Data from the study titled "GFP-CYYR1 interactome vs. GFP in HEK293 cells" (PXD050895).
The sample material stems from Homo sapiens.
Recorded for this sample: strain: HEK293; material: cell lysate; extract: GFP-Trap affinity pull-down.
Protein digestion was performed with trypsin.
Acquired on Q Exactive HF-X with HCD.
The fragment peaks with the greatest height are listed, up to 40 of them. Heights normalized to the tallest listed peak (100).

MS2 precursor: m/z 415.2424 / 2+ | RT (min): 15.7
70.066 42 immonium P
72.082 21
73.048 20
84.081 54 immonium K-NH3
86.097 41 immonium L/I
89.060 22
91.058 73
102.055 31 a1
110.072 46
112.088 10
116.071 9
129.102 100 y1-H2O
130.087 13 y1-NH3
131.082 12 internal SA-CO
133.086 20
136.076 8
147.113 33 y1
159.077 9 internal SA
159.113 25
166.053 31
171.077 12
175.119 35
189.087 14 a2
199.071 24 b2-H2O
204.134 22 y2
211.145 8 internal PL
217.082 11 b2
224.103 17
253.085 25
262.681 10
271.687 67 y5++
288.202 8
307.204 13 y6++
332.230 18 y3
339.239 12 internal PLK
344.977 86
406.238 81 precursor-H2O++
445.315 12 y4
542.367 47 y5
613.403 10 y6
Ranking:
1) ESAPLKGK (confidence 0.99)
Theoretical neutral mass: 828.4705 Da; Mass error: -0.3 ppm; Share of listed intensity explained: 58%; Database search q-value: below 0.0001; Organism: Homo sapiens